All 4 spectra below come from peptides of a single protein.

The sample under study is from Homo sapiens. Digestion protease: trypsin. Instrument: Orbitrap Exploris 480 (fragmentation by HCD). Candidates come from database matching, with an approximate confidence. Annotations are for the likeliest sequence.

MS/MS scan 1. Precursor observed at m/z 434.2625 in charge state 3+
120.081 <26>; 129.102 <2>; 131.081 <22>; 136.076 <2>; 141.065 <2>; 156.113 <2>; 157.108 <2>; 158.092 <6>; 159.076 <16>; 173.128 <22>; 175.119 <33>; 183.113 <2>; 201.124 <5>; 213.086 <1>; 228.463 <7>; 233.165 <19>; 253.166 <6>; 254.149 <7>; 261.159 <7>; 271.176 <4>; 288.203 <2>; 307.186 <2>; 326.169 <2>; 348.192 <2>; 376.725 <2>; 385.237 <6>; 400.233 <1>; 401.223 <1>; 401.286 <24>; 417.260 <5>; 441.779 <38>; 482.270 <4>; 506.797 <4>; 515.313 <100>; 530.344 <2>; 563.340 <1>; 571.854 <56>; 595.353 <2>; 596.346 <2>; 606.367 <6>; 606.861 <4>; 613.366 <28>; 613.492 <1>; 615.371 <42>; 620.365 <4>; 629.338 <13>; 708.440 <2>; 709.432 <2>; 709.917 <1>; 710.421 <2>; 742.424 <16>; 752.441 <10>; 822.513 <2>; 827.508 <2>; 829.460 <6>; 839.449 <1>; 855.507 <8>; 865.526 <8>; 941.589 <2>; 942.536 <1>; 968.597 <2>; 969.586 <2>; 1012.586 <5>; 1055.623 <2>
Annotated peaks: y1 +R 175.119, y2 +L 288.203, y3 +I 401.286, y5 +PD 613.366, y5 2+ 307.186, y6 2+ +R 385.237, y7 2+ +I 441.779, y8 2+ +F 515.313, y9 2+ +L 571.854, y10 2+ +S 615.371, b2 +AS 159.076, y1-H2O 157.108, y1-NH3 158.092, y2-NH3 271.176, y5-H2O 595.353, y6-NH3 752.441, y6-NH3 2+ 376.725, y7-NH3 865.526, y8-NH3 1012.586, y8-NH3 2+ 506.797, y9-NH3 2+ 563.340, y10-H2O 2+ 606.367, y10-NH3 2+ 606.861, b2-H2O 141.065, b3-H2O 254.149, a2 131.081, int(SL-CO) 173.128, int(SL-H2O) 183.113, int(SL) 201.124, int(PD) 213.086, int(LF-CO) 233.165, int(LF) 261.159, int(PDI) 326.169, int(SLF) 348.192, int(FIR) 417.260, int(IRPD) 482.270, int(LFIR) 530.344, immonium F 120.081
Putative peptide: ASLFIRPDILR - 99%

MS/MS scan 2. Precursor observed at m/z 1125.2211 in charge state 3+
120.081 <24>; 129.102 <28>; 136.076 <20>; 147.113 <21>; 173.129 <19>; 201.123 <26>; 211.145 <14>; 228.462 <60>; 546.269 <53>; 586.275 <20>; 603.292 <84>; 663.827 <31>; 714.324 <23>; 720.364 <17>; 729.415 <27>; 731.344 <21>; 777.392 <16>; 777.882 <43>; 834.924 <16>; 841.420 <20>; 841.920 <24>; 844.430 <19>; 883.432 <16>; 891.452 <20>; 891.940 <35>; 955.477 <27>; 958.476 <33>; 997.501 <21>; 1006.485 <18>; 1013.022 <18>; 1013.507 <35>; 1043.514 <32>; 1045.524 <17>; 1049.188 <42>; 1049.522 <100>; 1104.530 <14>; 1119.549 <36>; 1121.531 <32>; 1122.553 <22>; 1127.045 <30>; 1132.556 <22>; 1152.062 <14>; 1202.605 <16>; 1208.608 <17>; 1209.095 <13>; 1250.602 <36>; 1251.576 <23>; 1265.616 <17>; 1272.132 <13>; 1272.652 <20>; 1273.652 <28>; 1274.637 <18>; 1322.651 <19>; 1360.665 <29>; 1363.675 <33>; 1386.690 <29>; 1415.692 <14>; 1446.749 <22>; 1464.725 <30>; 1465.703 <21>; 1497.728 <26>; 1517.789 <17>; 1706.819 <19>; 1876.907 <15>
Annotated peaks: y1 +K 147.113, y5 546.269, y6 +G 603.292, y7 +Q 731.344, y8 +L 844.430, y9 +N 958.476, y10 +Y 1121.531, y11 +E 1250.602, y12 +L 1363.675, y13 +T 1464.725, y15 +NQ 1706.819, y17 +GL 1876.907, y28 3+ 1049.188, b9 1013.507, b11 +FL 1273.652, b12 +S 1360.665, b13 +H 1497.728, b14 2+ +G 777.882, b16 2+ +LN 891.452, b17 2+ +Q 955.477, b20 2+ +TLE 1127.045, b21 2+ +Y 1208.608, b22 2+ +N 1265.616, y1-H2O 129.102, y6-NH3 586.275, y7-NH3 714.324, y10-NH3 1104.530, b18-NH3 2+ 997.501, a2 201.123, precursor-NH3 3+ 1119.549, int(PL) 211.145, immonium F 120.081, immonium Y 136.076, y28 3+ isotope 1049.522
Putative peptide: LDPLESSRDFLSHGLNQTLEYNLQGPGNMK - 99%

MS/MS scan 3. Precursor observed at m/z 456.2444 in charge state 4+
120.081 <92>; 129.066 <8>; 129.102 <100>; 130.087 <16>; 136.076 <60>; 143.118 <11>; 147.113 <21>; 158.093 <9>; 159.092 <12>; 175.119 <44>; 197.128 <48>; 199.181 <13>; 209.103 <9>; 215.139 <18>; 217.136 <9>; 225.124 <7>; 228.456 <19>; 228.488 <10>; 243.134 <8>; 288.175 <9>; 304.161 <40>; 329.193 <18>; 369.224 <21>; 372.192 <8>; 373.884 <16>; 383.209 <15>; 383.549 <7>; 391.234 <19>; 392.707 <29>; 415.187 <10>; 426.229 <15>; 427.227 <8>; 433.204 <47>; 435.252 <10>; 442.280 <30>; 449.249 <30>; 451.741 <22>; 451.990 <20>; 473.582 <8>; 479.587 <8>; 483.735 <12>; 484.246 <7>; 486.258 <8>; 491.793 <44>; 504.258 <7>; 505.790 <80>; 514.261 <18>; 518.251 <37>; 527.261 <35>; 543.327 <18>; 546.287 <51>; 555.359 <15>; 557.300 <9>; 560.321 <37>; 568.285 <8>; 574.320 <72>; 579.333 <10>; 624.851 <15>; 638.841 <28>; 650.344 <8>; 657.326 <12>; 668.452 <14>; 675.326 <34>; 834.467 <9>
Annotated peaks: y1 +R 175.119, y2 +E 304.161, y3 +E 433.204, y4 +L 546.287, y5 +E 675.326, b4 514.261, b6 2+ +NR 392.707, b7 2+ +L 449.249, b8 2+ +L 505.790, b9 2+ +H 574.320, b10 2+ +E 638.841, b10 3+ 426.229, y1-NH3 158.093, y5-H2O 657.326, b2-NH3 2+ 120.081, precursor-H2O 4+ 451.741, precursor-NH3 4+ 451.990, int(EL-CO) 215.139, int(EL-H2O) 225.124, int(EL) 243.134
Putative peptide: VREENRLLHELEER - 99%

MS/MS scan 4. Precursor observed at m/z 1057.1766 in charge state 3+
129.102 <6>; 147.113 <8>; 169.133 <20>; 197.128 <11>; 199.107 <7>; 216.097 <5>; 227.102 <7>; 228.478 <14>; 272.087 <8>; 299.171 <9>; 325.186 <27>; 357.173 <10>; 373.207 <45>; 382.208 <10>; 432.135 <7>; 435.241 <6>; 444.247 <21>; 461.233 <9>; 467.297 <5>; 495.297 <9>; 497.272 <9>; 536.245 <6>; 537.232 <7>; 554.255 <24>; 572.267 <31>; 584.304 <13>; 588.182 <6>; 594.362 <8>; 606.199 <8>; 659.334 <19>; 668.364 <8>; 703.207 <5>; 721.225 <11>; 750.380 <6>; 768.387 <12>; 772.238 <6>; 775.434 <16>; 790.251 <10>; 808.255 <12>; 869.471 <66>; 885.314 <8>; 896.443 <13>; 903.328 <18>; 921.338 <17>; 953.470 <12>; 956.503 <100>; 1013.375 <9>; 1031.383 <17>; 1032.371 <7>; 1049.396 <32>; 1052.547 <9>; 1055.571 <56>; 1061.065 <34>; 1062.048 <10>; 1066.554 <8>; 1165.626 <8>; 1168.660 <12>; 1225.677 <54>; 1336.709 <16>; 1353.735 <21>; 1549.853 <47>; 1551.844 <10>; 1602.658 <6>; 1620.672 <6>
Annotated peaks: y1 +K 147.113, y3 +PE 373.207, y4 +A 444.247, y6 +SQ 659.334, y8 +PL 869.471, y8 2+ 435.241, y9 +S 956.503, y10 +V 1055.571, y11 +L 1168.660, y12 +G 1225.677, y13 +Q 1353.735, y15 +PV 1549.853, y15 2+ 775.434, y21 2+ 1061.065, b7 606.199, b8 +D 721.225, b9 +S 808.255, b10 +L 921.338, b11 +Q 1049.396, b17 1620.672, y1-H2O 129.102, y13-NH3 1336.709, y13-H2O 2+ 668.364, y21-NH3 2+ 1052.547, b3-H2O 272.087, b7-H2O 588.182, b8-H2O 703.207, b9-H2O 790.251, b10-H2O 903.328, b11-H2O 1031.383, b11-NH3 1032.371, b17-H2O 1602.658, int(PV-CO) 169.133, int(PV) 197.128, int(PT) 199.107, int(SQ) 216.097, int(PE) 227.102, int(QGL) 299.171, int(QPV) 325.186, int(PTGT) 357.173, int(PVQG) 382.208, int(PLSQA) 497.272, int(PTGTSQ) 572.267, int(PVQGLV) 594.362
Putative peptide: DSSSDGGDSLQPTGTSQPVQGLVSPLSQAPEK - 99%

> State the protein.
Zinc finger protein 536 (ZNF536, O15090).

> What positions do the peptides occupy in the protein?
VREENRLLHELEER (192-205), LDPLESSRDFLSHGLNQTLEYNLQGPGNMK (598-627), ASLFIRPDILR (829-839), DSSSDGGDSLQPTGTSQPVQGLVSPLSQAPEK (1200-1231).

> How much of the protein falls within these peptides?
Coverage by residue: 87 of 1300 (7%).